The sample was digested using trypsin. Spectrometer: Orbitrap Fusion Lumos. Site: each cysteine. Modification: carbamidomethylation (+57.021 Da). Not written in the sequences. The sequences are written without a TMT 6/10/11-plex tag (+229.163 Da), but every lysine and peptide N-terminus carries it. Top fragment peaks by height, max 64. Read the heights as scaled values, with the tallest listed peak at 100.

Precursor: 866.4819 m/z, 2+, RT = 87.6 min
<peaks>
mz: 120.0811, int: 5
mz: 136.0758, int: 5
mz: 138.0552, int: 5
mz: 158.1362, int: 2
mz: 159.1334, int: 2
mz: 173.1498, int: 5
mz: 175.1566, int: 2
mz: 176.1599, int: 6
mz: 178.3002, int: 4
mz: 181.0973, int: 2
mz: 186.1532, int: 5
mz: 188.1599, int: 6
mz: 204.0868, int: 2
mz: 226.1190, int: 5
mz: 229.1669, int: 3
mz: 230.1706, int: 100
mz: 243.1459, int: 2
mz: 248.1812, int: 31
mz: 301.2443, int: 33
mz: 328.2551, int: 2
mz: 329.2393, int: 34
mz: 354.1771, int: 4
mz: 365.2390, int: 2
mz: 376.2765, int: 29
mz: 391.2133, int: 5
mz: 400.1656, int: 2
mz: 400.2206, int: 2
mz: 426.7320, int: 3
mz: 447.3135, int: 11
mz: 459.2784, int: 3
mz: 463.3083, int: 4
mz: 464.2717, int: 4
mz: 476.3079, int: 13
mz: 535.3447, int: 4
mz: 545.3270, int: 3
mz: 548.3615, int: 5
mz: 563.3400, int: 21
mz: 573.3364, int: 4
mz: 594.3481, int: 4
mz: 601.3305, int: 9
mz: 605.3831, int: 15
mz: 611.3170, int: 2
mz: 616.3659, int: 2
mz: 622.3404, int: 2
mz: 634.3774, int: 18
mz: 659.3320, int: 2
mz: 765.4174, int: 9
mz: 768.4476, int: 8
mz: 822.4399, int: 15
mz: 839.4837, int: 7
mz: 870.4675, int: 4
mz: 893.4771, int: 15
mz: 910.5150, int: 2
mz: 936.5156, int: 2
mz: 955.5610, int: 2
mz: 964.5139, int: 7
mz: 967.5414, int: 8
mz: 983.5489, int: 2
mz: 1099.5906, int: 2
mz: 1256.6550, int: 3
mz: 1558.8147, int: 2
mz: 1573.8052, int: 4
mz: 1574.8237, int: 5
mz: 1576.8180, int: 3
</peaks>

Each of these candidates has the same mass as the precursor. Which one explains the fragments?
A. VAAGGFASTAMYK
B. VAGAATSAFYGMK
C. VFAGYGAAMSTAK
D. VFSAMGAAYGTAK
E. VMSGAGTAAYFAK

VFSAMGAAYGTAK, labeled D. Matching the b and y ions to the spectrum gives 2 for A, 2 for B, 6 for C, 17 for D and 3 for E.

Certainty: 99%
Peak labels: whole tag at 230.1706, b1 at 329.2393, a1 at 301.2443, y1 at 376.2765, b3 at 563.3400, b4 at 634.3774, y4 at 605.3831, b6 at 822.4399, b7 at 893.4771, b2 at 476.3079, y2 at 447.3135, b5 at 765.4174, y5 at 768.4476, y8 at 967.5414, b8 at 964.5139, y6 at 839.4837, imm(F) at 120.0811, y3 at 548.3615, imm(Y) at 136.0758, a3 at 535.3447, y11 at 1256.6550, b3-H2O at 545.3270, b4-H2O at 616.3659, y7 at 910.5150, a8 at 936.5156